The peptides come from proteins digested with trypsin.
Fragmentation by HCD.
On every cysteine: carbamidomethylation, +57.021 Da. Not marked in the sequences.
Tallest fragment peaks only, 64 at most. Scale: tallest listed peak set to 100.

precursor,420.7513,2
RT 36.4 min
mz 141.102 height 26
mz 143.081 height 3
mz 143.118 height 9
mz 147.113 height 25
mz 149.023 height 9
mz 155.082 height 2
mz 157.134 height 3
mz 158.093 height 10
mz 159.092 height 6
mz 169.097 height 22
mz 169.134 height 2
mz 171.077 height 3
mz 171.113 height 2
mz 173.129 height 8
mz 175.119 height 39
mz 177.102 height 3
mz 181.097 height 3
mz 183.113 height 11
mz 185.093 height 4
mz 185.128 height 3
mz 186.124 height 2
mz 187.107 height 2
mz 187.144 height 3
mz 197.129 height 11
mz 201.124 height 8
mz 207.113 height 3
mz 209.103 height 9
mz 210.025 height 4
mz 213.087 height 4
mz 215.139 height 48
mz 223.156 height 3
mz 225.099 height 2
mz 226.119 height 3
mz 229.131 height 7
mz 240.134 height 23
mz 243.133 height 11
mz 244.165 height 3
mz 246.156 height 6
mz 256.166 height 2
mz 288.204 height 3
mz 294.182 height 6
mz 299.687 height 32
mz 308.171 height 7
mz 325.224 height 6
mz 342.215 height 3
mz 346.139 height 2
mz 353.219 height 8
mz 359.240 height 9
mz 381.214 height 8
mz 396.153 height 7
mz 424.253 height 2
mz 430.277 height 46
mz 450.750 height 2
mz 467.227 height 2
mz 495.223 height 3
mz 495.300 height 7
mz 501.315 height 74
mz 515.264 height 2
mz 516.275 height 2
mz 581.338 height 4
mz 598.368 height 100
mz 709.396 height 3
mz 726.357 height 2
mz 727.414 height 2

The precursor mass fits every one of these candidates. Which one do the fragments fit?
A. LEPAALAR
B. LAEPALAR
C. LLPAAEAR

A.

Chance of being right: 0.99
Assigned peaks: 175.119 = y1, 246.156 = y2, 359.240 = y3, 430.277 = y4, 501.315 = y5, 598.368 = y6, 299.687 = y6^2+, 727.414 = y7, 243.133 = b2, 158.093 = y1-17, 229.131 = y2-17, 342.215 = y3-17, 581.338 = y6-17, 709.396 = y7-18, 215.139 = a2, 141.102 = int. PA-28, 143.081 = int. AA, 157.134 = int. AL-28, 169.097 = int. PA, 185.128 = int. AL, 240.134 = int. PAA, 256.166 = int. AAL, 353.219 = int. PAAL, 424.253 = int. PAALA